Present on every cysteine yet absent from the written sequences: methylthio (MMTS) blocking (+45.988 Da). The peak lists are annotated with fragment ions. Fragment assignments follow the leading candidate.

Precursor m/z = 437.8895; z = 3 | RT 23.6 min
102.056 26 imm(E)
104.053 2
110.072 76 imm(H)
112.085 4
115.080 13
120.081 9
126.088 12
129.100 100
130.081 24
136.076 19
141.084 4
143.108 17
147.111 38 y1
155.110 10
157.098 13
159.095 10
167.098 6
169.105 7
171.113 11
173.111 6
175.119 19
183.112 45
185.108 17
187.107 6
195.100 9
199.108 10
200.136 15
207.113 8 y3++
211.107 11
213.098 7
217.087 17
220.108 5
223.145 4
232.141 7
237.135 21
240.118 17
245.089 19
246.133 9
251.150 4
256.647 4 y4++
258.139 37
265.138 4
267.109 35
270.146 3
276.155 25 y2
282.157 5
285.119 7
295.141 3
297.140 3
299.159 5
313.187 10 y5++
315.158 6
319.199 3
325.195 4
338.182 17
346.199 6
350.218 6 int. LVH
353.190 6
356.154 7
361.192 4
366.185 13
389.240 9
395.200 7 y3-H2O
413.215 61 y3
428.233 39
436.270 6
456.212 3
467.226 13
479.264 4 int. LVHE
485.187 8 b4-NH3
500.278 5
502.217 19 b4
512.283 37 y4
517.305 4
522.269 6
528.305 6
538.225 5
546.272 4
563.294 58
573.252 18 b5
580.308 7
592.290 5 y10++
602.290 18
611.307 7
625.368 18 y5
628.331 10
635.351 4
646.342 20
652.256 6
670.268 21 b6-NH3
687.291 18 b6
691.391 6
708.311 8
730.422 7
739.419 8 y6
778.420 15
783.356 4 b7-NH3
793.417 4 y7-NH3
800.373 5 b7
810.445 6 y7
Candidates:
* KDEEANLVHEK | very high
Molecular formula: C55H90N16O21; Calculated mass: 1310.6466 Da; Mass error: +0.0 ppm; Explained intensity: 31%; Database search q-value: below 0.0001; Protein: Kinesin light chain (KLC2, A0A8V0Z790); Protein's organism: Gallus gallus; Measured neutral mass: 1310.647 Da; Order not fixed by the main ion series: D2-E4

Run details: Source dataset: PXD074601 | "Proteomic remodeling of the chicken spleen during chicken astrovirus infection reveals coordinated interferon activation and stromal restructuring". Organism: Gallus gallus. Recorded for this sample: strain: specific-pathogen-free White Leghorn; material: spleen; time: 4 days post-infection. Enzyme: trypsin. Instrument = Q Exactive.